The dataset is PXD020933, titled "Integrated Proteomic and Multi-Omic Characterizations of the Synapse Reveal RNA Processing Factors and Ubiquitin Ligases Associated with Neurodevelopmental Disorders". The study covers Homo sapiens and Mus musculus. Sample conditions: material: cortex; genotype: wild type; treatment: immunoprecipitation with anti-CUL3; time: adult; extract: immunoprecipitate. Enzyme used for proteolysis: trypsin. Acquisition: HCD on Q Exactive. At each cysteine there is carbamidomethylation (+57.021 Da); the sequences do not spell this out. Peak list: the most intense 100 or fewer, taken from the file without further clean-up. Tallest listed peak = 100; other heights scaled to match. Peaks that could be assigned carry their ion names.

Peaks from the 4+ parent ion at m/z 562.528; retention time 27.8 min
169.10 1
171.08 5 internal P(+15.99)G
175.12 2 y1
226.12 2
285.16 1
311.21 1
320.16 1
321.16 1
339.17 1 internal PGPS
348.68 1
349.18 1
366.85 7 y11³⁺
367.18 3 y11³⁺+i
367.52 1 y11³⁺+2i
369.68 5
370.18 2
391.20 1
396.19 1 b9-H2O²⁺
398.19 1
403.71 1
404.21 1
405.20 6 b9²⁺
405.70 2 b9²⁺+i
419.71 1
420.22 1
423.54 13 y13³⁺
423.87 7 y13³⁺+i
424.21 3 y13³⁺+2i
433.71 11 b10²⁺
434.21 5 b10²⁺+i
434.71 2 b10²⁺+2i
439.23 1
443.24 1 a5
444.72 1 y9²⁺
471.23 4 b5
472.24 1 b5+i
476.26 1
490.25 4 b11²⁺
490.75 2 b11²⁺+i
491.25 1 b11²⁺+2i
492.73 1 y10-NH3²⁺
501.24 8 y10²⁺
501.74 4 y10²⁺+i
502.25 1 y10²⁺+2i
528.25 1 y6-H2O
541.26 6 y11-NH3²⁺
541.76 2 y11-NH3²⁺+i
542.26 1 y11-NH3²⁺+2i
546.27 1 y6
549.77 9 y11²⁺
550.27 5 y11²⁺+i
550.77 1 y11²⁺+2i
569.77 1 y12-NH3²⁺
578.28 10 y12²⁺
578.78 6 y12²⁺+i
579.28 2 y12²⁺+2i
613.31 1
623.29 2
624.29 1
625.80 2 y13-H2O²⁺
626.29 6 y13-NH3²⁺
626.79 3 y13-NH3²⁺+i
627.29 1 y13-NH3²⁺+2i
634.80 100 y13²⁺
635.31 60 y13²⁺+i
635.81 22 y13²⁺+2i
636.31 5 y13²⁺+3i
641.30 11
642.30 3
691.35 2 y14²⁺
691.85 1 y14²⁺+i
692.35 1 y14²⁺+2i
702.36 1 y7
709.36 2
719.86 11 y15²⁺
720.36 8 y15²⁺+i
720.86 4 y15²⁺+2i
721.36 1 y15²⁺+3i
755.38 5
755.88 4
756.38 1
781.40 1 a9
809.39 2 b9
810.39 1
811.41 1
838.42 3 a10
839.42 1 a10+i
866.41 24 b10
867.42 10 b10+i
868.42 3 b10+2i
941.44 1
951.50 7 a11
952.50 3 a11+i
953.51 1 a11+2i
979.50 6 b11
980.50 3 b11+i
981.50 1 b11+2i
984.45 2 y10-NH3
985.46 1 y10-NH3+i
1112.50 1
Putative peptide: GARGEPGPSGLP(+15.99)GPP(+15.99)GERGGP(+15.99)GSR (weak, 40%)
Observed mass: 2246.083 Da